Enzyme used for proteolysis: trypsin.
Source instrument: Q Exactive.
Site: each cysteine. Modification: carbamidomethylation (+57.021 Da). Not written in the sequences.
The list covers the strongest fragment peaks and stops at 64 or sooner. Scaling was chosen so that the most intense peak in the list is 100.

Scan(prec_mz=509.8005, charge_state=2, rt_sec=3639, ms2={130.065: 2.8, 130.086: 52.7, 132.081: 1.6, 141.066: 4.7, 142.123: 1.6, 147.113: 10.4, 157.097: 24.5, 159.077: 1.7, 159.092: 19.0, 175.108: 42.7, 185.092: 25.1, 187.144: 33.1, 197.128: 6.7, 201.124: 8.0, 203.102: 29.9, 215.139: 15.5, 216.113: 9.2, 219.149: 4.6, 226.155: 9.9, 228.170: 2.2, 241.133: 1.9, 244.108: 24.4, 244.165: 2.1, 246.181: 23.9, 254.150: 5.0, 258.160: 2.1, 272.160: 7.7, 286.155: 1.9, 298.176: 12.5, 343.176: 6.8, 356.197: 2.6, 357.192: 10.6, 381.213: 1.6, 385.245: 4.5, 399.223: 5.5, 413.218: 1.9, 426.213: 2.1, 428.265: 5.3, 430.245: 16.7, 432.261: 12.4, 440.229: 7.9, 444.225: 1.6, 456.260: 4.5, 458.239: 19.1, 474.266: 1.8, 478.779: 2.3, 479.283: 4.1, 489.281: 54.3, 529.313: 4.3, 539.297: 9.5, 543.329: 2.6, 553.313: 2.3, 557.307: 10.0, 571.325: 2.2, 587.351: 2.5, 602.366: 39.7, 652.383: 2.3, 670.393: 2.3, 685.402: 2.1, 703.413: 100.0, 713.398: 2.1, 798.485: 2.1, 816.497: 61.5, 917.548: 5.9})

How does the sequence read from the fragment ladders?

A neutral mass of 1017.586 Da follows from the precursor at m/z 509.8005 with charge 2+.

y ions: C-terminus first, starting mass water plus a proton (19.018):
y1 147.113: +128.095 = K
y2 246.181: +99.068 = V
y3 432.261: +186.080 = W
y4 489.281: +57.020 = G
y5 602.366: +113.085 = L/I
y6 703.413: +101.047 = T
y7 816.497: +113.084 = L/I
y8 917.548: +101.051 = T
Last y ion to whole peptide (MH+): 101.05 = T

Answer: the peptide is TTITIGWVK, with calculated mass 1017.586 Da. The masses do not tell L from I, so that choice is not read from the ladders.

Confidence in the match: very high
Ions assigned:
y6: 703.413
y7: 816.497
y4: 489.281
y1-NH3: 130.086
a2: 175.108
y5: 602.366
int(TI-CO): 187.144
b2: 203.102
b2-H2O: 185.092
int(GW): 244.108
y2: 246.181
int(TIGW): 458.239
immonium W: 159.092
int(TI): 215.139
b3-H2O: 298.176
y3: 432.261
int(IGW): 357.192
y1: 147.113
int(GW-CO): 216.113
int(TIG): 272.160
int(GWV): 343.176
int(TI-H2O): 197.128
y8: 917.548
b4-H2O: 399.223
int(TIG-H2O): 254.150
int(IGWV): 456.260
int(ITIG): 385.245
y2-H2O: 228.170
y6-H2O: 685.402
y7-H2O: 798.485
int(WV-CO): 258.160
int(WV): 286.155